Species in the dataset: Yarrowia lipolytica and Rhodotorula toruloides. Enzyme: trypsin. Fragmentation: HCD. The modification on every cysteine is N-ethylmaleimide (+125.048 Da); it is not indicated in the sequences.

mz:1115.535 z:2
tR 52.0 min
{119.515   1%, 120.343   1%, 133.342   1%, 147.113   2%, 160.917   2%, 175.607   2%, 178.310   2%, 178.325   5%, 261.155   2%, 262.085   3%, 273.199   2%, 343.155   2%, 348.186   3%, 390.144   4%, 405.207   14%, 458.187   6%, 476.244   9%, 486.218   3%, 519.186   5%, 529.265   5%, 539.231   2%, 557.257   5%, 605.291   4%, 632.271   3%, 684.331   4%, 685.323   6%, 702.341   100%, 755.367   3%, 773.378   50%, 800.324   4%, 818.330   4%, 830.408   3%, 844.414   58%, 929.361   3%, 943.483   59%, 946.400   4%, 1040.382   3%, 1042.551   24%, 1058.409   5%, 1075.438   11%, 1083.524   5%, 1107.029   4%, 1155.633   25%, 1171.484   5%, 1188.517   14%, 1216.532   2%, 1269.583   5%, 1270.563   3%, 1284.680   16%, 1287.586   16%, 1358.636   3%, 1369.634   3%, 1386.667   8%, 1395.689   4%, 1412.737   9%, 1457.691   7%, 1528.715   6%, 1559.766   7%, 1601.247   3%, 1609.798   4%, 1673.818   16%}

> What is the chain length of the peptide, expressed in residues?
22 residues long.

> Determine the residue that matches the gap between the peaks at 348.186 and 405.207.
Gap of 57.021 observed, consistent with residue mass 57.021 for glycine (G).

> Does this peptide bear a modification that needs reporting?
Reportable modification: yes; oxidation on M8.

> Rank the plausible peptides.
VADDGVNM(+15.99)QELVVAAPEAGSNK
Conf.: 0.99

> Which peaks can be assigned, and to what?
147.113 [y1 +K], 261.155 [y2 +N], 348.186 [y3 +S], 405.207 [y4 +G], 476.244 [y5 +A], 605.291 [y6 +E], 702.341 [y7 +P], 773.378 [y8 +A], 844.414 [y9 +A], 943.483 [y10 +V], 1042.551 [y11 +V], 1155.633 [y12 +L], 1284.680 [y13 +E], 1412.737 [y14 +Q], 1559.766 [y15 +M(+15.99)], 1673.818 [y16 +N], 458.187 [b5], 557.257 [b6 +V], 818.330 [b8 +NM(+15.99)], 946.400 [b9 +Q], 1075.438 [b10 +E], 1188.517 [b11 +L], 1287.586 [b12 +V], 1386.667 [b13 +V], 1457.691 [b14 +A], 1528.715 [b15 +A], 684.331 [y7-H2O], 685.323 [y7-NH3], 755.367 [y8-H2O], 800.324 [b8-H2O], 929.361 [b9-NH3], 1058.409 [b10-NH3], 1171.484 [b11-NH3], 1269.583 [b12-H2O], 1270.563 [b12-NH3], 1369.634 [b13-NH3], 1107.029 [p-NH3++], 262.085 [int(NM(+15.99))], 390.144 [int(NM(+15.99)Q)], 519.186 [int(NM(+15.99)QE)]

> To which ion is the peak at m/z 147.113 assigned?
m/z 147.113 corresponds to y1, i.e. the last residue (K), charge 1+.